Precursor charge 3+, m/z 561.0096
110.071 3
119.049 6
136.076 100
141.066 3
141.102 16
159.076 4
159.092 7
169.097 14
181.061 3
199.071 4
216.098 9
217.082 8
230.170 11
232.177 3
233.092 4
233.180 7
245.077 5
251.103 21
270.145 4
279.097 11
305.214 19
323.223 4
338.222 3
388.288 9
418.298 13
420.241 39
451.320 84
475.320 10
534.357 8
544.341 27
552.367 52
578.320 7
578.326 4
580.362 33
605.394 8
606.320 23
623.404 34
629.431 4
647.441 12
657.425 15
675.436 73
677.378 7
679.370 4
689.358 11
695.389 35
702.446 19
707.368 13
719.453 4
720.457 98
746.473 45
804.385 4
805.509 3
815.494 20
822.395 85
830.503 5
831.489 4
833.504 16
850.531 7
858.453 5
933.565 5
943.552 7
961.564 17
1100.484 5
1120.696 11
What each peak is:
  451.320 y1
  552.367 y2
  623.404 y3
  720.457 y4
  418.298 b1
  475.320 b2
  675.436 b4
  746.473 b5
  833.504 b6
  961.564 b7
  605.394 y3-18
  702.446 y4-18
  830.503 y5-18
  831.489 y5-17
  544.341 b3-18
  657.425 b4-18
  815.494 b6-18
  943.552 b7-18
  534.357 a3
  647.441 a4
  805.509 a6
  933.565 a7
  141.066 internal-AS-18
  141.102 internal-PA-28
  159.076 internal-AS
  169.097 internal-PA
  216.098 internal-SQ
  270.145 internal-PAT
  305.214 cleaved tag
Best match: (+304.21)-LGSLASQPATK(+304.21)
Assignment confidence: 99%
Close rivals: none close
Mass error: +0.2 ppm
Bond coverage: 9 of 10
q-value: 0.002
Species: Rattus norvegicus
Precursor neutral mass: 1680.007 Da
Cleavage: one end was not made by the enzyme
Order taken from the database: S3-L4

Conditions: Material from Rattus norvegicus was analysed. The sample: material: hippocampus; time: aged (70 weeks old at start); tmt mix: ethanol gavage and water gavage rats; fraction: 15. Peptides were generated by digestion with trypsin. Tandem mass spectra were obtained on Q Exactive HF.